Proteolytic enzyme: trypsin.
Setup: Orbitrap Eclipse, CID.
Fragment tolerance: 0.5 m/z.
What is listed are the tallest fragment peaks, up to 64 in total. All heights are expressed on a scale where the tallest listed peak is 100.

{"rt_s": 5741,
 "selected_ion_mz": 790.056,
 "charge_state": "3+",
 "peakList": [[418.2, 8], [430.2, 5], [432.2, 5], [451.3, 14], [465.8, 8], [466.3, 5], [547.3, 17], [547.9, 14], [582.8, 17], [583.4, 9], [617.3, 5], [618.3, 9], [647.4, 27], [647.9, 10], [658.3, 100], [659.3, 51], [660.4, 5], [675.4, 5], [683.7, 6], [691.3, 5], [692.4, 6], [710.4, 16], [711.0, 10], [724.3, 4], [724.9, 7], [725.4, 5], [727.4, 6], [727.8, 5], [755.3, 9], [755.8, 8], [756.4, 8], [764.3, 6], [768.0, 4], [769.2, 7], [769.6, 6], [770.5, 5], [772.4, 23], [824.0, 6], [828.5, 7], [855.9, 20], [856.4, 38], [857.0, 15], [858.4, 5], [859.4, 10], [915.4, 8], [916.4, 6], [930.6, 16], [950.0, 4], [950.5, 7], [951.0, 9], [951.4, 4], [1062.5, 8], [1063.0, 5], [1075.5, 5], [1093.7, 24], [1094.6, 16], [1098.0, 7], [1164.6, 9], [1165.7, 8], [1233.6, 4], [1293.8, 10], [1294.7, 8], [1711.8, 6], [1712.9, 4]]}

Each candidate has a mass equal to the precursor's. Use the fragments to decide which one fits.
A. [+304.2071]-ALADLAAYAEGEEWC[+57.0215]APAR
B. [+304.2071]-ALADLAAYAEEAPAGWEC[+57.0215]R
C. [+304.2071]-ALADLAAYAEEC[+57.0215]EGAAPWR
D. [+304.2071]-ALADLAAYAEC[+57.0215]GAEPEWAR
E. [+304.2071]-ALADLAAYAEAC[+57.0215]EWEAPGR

D
For the b and y ions, the match counts are 8 for A, 8 for B, 9 for C, 12 for D and 8 for E.

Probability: 99%
Assigned peaks: y3 = 432.2, b7^2 = 465.8, b9^2 = 582.8, b10^2 or a4 = 647.4, y5 = 658.3, y5 M+1 = 659.3, b4 = 675.4, y12-H2O^2 = 711.0, b11^2 = 727.4, y13^2 = 755.3, b14^2 = 856.4, y7 = 858.4, b6 = 859.4, y8 = 915.4, y8 M+1 = 916.4, b7 = 930.6, y9 = 1075.5, b8 = 1093.7, b8 M+1 = 1094.6, b9 = 1164.6, b9 M+1 = 1165.7, b10 = 1293.8, b10 M+1 = 1294.7